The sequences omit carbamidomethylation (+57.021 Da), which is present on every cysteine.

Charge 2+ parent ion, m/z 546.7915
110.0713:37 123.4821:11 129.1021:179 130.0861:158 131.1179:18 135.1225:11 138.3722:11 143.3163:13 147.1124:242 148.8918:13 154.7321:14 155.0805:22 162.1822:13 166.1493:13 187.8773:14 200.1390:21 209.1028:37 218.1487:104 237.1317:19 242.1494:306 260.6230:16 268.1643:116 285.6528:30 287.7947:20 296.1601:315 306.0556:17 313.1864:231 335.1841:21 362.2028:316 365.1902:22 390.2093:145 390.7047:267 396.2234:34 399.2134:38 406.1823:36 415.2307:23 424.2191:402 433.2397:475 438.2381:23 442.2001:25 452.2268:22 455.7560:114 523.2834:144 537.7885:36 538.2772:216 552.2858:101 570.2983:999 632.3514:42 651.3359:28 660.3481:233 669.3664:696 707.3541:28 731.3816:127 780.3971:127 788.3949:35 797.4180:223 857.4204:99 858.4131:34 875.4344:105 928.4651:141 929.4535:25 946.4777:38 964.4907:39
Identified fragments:
- H immonium, 110.0713
- y1-H2O, 129.1021
- y1-NH3, 130.0861
- y1, 147.1124
- a2, 155.0805
- y2-H2O, 200.1390
- internal-HA, 209.1028
- y2, 218.1487
- internal-VH, 237.1317
- internal-LQ, 242.1494
- a3, 268.1643
- y6²⁺, 285.6528
- b3, 296.1601
- internal-ALQ, 313.1864
- y7²⁺, 335.1841
- y4, 362.2028
- internal-QVH, 365.1902
- y8-H2O²⁺, 390.2093
- y8-NH3²⁺, 390.7047
- a4, 396.2234
- y8²⁺, 399.2134
- y5-H2O, 415.2307
- b4, 424.2191
- y5, 433.2397
- y9²⁺, 455.7560
- b5, 523.2834
- parent-H2O²⁺, 537.7885
- parent-NH3²⁺, 538.2772
- y6-H2O, 552.2858
- y6, 570.2983
- a6, 632.3514
- b6, 660.3481
- y7, 669.3664
- b7, 731.3816
- y8-NH3, 780.3971
- b8, 788.3949
- y8, 797.4180
- b9-H2O, 857.4204
- b9-NH3, 858.4131
- b9, 875.4344
- b10-H2O, 928.4651
- b10-NH3, 929.4535
- b10, 946.4777
Peptide call: [Gln->pyro-Glu]-QALQVHAGSAK
Confidence in the match: 0.99
Modified residues: cyclisation to pyroglutamate on the N-terminus | Theoretical neutral mass: 1091.5724 Da | Error: -3.6 ppm | Matched intensity: 95% | Taxon: Homo sapiens

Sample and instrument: Species: Homo sapiens. The fragments were produced by HCD.